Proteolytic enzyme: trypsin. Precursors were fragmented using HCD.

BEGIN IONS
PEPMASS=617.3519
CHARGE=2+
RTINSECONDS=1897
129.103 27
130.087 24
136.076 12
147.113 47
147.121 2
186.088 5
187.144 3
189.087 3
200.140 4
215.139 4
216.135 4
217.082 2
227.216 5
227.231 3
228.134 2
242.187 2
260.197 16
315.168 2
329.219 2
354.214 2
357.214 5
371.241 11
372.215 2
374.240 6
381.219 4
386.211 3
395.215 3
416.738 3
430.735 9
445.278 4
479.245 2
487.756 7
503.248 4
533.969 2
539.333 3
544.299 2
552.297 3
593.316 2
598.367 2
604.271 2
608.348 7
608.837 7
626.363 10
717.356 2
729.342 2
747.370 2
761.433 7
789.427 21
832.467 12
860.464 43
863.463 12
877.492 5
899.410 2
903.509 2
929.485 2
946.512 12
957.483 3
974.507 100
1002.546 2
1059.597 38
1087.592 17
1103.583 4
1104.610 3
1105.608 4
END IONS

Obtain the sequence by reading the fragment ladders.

The neutral mass is 1232.689 Da for the 2+ precursor at m/z 617.3519.

y ions: C-terminus first, starting mass water plus a proton (19.018):
y1 147.113: +128.095 = K
y2 260.197: +113.084 = L/I
y3 374.240: +114.043 = N
y4 445.278: +71.038 = A
y? 863.463: +418.185 = a gap (residues unknown)
From the last y ion to the whole peptide (MH+): 370.23 = a gap (residues unknown)

The b-ion series, read from the N-terminus, with a start of 1.007 (one proton):
b2 215.139: +214.132 = tentatively L/I + T, order unknown
b3 371.241: +156.102 = R
b5 539.333: +168.092 = tentatively A + P, order unknown
b6 626.363: +87.030 = S
b7 789.427: +163.064 = Y
b8 860.464: +71.037 = A
b9 974.507: +114.043 = N
b10 1087.592: +113.085 = L/I
Subtract the last b ion from the whole peptide (MH+, less water): 128.09 = K

Putting the steps together: <gap 214.132>R<gap 168.092>SYANLK. This is not a full sequence. L stands for leucine or isoleucine, which have the same mass.

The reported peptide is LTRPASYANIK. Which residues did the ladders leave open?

214.132 Da is LT, whose residues add up to 214.132.
168.092 Da is PA, whose residues add up to 168.090.
Its calculated mass is 1232.688 Da, and the precursor gives 1232.689.

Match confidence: 99%
Ions assigned: y1-H2O+ (129.103); y1-NH3+ (130.087); imm. Y (136.076); y1+ (147.113); int AN (186.088); a2+ (187.144); int NI-CO (200.140); b2+ (215.139); int NI (228.134); y2-H2O+ (242.187); y2+ (260.197); b3-NH3+ (354.214); y3-NH3+ (357.214); b3+ (371.241); y3+ (374.240); b7-H2O++ (386.211); b7++ (395.215); b8++ (430.735); y4+ (445.278); b9-NH3++ (479.245); b9++ (487.756); b5+ (539.333); b10++ (544.299); y10-NH3++ (552.297); a6+ (598.367); int PASYAN (604.271); parent-NH3++ (608.837); b6+ (626.363); a7+ (761.433); b7+ (789.427); a8+ (832.467); b8+ (860.464); y8+ (863.463); a9+ (946.512); b9-NH3+ (957.483); b9+ (974.507); y9-NH3+ (1002.546); a10+ (1059.597); b10+ (1087.592); y10-NH3+ (1103.583)